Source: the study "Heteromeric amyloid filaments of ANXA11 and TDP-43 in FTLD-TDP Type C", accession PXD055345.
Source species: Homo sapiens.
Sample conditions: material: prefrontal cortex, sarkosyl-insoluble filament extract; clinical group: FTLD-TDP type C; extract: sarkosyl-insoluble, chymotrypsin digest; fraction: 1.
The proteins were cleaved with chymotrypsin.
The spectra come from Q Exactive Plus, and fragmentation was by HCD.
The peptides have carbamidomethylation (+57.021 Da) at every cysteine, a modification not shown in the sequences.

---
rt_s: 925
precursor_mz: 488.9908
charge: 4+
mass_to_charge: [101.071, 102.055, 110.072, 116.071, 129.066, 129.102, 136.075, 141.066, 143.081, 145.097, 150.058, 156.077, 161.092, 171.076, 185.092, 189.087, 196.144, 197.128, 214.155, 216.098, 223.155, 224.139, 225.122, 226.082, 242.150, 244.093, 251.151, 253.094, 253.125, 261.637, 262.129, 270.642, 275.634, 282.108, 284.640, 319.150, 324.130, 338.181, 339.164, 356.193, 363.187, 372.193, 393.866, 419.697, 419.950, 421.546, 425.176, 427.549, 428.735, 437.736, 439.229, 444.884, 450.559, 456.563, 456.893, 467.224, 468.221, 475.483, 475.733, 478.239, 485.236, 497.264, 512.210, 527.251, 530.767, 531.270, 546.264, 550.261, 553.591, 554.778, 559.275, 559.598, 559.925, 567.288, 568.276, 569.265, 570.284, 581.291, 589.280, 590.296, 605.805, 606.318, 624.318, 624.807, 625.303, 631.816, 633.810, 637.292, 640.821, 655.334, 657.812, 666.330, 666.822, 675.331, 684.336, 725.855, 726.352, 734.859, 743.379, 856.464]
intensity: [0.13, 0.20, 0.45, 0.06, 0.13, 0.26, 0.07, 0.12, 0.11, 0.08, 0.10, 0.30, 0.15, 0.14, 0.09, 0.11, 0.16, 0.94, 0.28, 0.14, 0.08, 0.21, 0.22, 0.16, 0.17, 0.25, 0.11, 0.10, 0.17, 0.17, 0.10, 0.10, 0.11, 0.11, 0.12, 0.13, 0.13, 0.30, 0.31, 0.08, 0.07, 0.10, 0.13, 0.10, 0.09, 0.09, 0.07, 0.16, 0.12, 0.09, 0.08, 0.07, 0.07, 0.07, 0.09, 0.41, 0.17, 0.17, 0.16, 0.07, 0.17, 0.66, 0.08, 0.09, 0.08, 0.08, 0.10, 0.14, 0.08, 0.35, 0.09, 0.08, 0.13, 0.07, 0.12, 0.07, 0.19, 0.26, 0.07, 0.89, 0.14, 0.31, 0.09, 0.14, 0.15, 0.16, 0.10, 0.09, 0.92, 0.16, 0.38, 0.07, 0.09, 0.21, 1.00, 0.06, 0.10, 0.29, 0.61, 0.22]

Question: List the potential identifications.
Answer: QLNETSTAN(deam)HIHSRKDT
Est. probability: 99%

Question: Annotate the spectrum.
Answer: 363.187 y3 +KDT | 606.318 y5 +SR | 743.379 y6 +H | 372.193 y6^2 | 856.464 y7 +I | 428.735 y7^2 | 497.264 y8^2 +H | 554.778 y9^2 +N(deam) | 590.296 y10^2 +A | 393.866 y10^3 | 640.821 y11^2 +T | 427.549 y11^3 | 684.336 y12^2 +S | 456.563 y12^3 | 734.859 y13^2 +T | 242.150 b2 +QL | 356.193 b3 +N | 485.236 b4 +E | 102.055 y1-H2O | 726.352 y6-NH3 | 546.264 y9-NH3^2 | 581.291 y10-H2O^2 | 631.816 y11-H2O^2 | 675.331 y12-H2O^2 | 725.855 y13-H2O^2 | 224.139 b2-H2O | 225.122 b2-NH3 | 338.181 b3-H2O | 339.164 b3-NH3 | 467.224 b4-H2O | 568.276 b5-H2O | 101.071 a1 | 214.155 a2 | 161.092 int TS-CO | 171.076 int TS-H2O | 189.087 int TS | 216.098 int NE-CO | 223.155 int HI-CO | 226.082 int NE-H2O | 244.093 int NE | 251.151 int HI | 253.094 int N(deam)H | 324.130 int AN(deam)H | 425.176 int TAN(deam)H | 110.072 imm H

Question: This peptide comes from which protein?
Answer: Transmembrane protein 41A (TMEM41A, Q96HV5), residues 248 to 264.

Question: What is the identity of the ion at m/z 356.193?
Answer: The annotation at m/z 356.193 is b3, which stands for the first 3 residues (QLN), charge 1+.

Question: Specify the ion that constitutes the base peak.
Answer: It is y12^2 at m/z 684.336: the last 12 residues (STANHIHSRKDT), charge 2+.